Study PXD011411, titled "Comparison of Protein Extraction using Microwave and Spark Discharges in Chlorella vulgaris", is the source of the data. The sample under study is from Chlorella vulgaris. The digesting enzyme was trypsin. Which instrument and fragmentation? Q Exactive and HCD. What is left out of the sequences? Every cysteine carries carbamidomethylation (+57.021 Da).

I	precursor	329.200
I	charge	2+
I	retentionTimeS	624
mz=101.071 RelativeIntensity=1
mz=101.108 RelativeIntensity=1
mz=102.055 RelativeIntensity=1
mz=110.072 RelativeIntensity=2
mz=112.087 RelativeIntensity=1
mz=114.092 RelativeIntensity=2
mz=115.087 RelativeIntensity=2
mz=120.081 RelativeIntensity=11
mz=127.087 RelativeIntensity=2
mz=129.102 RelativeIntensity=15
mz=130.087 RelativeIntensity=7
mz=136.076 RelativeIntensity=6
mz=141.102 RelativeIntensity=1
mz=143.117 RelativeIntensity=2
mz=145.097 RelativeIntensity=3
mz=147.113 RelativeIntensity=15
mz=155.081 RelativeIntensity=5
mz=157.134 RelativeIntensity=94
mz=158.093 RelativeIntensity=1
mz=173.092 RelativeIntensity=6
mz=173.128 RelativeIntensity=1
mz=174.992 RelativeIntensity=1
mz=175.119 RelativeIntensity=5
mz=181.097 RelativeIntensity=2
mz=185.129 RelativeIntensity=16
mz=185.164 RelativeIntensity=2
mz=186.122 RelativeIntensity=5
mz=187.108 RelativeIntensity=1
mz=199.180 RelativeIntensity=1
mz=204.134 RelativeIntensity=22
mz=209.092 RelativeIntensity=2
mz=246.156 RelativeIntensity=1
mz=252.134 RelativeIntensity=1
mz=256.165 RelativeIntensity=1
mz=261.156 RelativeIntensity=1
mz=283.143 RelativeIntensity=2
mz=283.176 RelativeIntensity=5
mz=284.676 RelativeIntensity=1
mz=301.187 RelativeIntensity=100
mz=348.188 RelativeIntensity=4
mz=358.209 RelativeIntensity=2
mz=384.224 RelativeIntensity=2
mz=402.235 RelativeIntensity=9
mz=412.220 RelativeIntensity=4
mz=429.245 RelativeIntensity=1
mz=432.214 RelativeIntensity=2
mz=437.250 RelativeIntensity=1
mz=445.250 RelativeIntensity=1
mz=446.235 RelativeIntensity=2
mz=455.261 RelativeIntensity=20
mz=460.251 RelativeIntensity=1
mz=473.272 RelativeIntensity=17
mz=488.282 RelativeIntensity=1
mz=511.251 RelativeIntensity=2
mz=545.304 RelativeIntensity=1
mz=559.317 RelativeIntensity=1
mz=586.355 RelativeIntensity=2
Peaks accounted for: 101.108 is imm. K | 127.087 is internal-PG-CO | 129.102 is y1-H2O | 130.087 is y1-NH3 | 145.097 is internal-AT-CO | 147.113 is y1 | 155.081 is internal-PG | 157.134 is a2 | 173.092 is internal-AT | 185.129 is b2 | 186.122 is y2-H2O | 187.108 is y2-NH3 | 204.134 is y2 | 256.165 is b3 | 283.176 is y3-H2O | 284.676 is y6-H2O++ | 301.187 is y3 | 384.224 is y4-H2O | 402.235 is y4 | 455.261 is y5-H2O | 473.272 is y5 | 586.355 is y6
Suggested sequence: AIATPGK (99%)
Calculated mass: 656.3857 Da; Intensity explained: 83%; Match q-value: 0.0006; Species: Chlorella vulgaris